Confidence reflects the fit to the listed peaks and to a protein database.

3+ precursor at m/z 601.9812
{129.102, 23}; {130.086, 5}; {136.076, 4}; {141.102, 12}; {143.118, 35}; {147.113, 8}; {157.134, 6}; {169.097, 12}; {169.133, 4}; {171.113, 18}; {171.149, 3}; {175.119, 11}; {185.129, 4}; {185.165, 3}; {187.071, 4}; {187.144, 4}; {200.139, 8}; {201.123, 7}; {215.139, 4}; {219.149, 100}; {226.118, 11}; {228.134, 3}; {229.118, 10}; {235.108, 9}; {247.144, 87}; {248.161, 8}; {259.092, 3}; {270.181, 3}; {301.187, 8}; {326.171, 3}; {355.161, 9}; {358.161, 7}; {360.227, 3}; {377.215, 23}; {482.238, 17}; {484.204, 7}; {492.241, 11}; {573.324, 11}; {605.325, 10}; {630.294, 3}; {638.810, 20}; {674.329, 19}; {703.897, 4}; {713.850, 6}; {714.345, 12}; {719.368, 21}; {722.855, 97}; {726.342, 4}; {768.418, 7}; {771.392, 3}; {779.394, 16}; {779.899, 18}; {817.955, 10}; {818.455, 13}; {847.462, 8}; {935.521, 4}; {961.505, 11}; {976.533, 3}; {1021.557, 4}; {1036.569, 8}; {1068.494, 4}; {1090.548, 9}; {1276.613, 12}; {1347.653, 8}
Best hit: FVIPAGEENKNLDTTR - near certain, 99%
Modified residues: none
Calculated monoisotopic mass: 1802.9163 Da
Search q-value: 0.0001
From protein: 3-dehydroquinate synthase (aroB, A3DDJ2)
Protein's organism: Acetivibrio thermocellus
Observed mass: 1802.922 Da
Order not shown by the fragments: F1-V2, G6-E7
Peak annotations: y1 = 175.119 | y3 = 377.215 | y4 = 492.241 | y5 = 605.325 | y6 = 719.368 | y7 = 847.462 | y8 = 961.505 | y9 = 1090.548 | y11 = 1276.613 | y11++ = 638.810 | y12 = 1347.653 | y12++ = 674.329 | y13++ = 722.855 | y13+++ = 482.238 | y14++ = 779.394 | b2 = 247.144 | b3 = 360.227 | y11-NH3++ = 630.294 | y13-H2O++ = 713.850 | y13-NH3++ = 714.345 | a2 = 219.149 | int(PA-CO) = 141.102 | int(PA) = 169.097 | int(GE) = 187.071 | int(NL-CO) = 200.139 | int(LD-CO) = 201.123 | int(PAG) = 226.118 | int(NL) = 228.134 | int(LD) = 229.118 | int(EE) = 259.092 | int(PAGE) = 355.161 | int(PAGEE) = 484.204 | y14++ iso1 = 779.899

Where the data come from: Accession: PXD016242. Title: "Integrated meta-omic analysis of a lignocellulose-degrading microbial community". Digestion: trypsin. Instrument and fragmentation method: Q Exactive, HCD.